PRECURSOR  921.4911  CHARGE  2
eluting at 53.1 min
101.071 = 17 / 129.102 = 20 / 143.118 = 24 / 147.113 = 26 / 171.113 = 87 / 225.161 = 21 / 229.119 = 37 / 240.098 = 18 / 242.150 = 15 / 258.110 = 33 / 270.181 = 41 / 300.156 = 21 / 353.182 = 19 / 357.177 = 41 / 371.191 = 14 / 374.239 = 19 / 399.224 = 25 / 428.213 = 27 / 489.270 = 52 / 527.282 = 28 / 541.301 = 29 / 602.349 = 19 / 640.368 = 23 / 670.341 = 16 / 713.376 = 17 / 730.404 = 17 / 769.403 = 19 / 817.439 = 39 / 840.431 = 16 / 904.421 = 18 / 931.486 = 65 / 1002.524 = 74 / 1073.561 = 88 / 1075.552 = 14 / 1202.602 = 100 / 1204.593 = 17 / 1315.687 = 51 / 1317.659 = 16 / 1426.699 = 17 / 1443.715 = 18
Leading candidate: VAVEQLEAANSQIDQVK
Conf.: 0.99
Alternative assignments: none in contention
Modified residues: none; Formula: C78H132N22O29; Share of listed intensity explained: 87%; Bonds covered: 14 of 16; Precursor neutral mass: 1840.968 Da
Peak annotations: 101.07: imm Q | 129.10: y1-H2O | 143.12: a2 | 147.11: y1 | 171.11: b2 | 229.12: internal VE | 240.10: internal EQ-H2O | 242.15: internal QL | 258.11: internal EQ | 270.18: b3 | 300.16: internal AVE | 353.18: internal EQL-H2O | 357.18: internal VEQ | 371.19: internal EQL | 374.24: y3 | 399.22: b4 | 428.21: internal AVEQ | 489.27: y4 | 527.28: b5 | 602.35: y5 | 640.37: b6 | 713.38: y6-NH3 | 730.40: y6 | 769.40: b7 | 817.44: y7 | 931.49: y8 | 1002.52: y9 | 1073.56: y10 | 1202.60: y11 | 1315.69: y12 | 1426.70: y13-NH3

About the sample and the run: Enzyme used for proteolysis: trypsin. Instrument and fragmentation method: Q Exactive, HCD.